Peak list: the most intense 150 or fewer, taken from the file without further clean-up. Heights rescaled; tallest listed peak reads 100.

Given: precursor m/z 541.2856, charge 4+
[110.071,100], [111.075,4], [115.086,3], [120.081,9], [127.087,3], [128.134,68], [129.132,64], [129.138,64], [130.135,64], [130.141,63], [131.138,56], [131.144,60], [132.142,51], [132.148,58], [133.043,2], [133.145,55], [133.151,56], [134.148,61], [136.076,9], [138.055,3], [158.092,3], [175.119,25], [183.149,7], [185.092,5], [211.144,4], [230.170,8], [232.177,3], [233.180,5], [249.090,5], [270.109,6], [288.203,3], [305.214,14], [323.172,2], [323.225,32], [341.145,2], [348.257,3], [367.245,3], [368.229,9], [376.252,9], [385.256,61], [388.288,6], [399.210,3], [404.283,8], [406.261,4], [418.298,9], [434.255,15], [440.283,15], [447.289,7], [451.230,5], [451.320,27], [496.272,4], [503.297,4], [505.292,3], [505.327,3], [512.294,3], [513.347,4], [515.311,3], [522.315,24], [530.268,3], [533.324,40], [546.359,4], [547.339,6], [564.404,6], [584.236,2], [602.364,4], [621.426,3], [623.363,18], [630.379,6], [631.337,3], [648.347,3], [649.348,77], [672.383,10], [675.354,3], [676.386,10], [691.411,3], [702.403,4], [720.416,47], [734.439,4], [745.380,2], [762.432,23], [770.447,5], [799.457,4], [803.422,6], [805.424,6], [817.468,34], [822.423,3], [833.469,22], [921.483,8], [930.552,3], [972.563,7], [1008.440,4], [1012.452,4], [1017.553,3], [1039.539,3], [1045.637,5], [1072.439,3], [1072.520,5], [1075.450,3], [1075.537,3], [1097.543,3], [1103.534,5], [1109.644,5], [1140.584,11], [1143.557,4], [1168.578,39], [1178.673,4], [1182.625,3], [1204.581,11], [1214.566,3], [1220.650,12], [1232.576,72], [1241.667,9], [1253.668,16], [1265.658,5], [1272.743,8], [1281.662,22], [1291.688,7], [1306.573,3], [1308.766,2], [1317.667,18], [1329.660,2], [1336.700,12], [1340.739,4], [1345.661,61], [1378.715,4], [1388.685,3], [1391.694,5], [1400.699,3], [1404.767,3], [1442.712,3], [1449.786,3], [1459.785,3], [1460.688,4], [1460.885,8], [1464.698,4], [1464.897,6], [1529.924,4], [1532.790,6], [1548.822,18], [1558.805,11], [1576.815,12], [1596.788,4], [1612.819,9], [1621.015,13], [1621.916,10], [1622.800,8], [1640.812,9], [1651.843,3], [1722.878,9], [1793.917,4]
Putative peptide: [+304.2071]-AASDIAM[+15.9949]TELPPTHPIR + a sodium ion in place of a proton (+21.982 Da) (site open)
Assignment confidence: high, 90%
Protein's organism: Rattus norvegicus; Measured neutral mass: 2161.113 Da
Peak identities:
* 175.119 = y1
* 288.203 = y2
* 385.256 = y3
* 522.315 = y4
* 623.363 = y5
* 720.416 = y6
* 817.468 = y7
* 930.552 = y8
* 1182.625 = y10
* 1329.660 = y11
* 1400.699 = y12
* 376.252 = b1
* 447.289 = b2
* 649.348 = b4
* 762.432 = b5
* 833.469 = b6
* 1232.576 = b9
* 1345.661 = b10
* 1442.712 = b11
* 1640.812 = b13
* 158.092 = y1-NH3
* 367.245 = y3-H2O
* 368.229 = y3-NH3
* 505.292 = y4-NH3
* 702.403 = y6-H2O
* 799.457 = y7-H2O
* 1265.658 = y11-CH4SO
* 1336.700 = y12-CH4SO
* 1449.786 = y13-CH4SO
* 1651.843 = y15-CH4SO
* 1722.878 = y16-CH4SO
* 631.337 = b4-H2O
* 1017.553 = b8-CH4SO
* 1168.578 = b9-CH4SO
* 1214.566 = b9-H2O
* 1281.662 = b10-CH4SO
* 1378.715 = b11-CH4SO
* 1576.815 = b13-CH4SO
* 1622.800 = b13-H2O
* 348.257 = a1
* 734.439 = a5
* 1204.581 = a9
* 1317.667 = a10
* 1612.819 = a13
* 183.149 = internal LP-CO
* 211.144 = internal LP
* 249.090 = internal M[+15.9949]T
* 110.071 = Imm-H
* 305.214 = intact tag
* 128.134 = reporter ion
* 129.132 = reporter ion
* 129.138 = reporter ion
* 130.135 = reporter ion
* 130.141 = reporter ion
* 131.138 = reporter ion
* 131.144 = reporter ion
* 132.142 = reporter ion
* 132.148 = reporter ion
* 133.145 = reporter ion
* 133.151 = reporter ion
* 134.148 = reporter ion
* 111.075 = Imm-H M+1

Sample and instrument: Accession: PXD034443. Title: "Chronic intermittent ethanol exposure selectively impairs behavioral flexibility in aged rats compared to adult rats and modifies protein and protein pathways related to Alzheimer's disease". The sample was taken from Rattus norvegicus. Sample conditions: material: hippocampus; time: aged (70 weeks old at start); tmt mix: ethanol gavage and water gavage rats; fraction: 18. Protease used: trypsin. Source instrument: Q Exactive HF.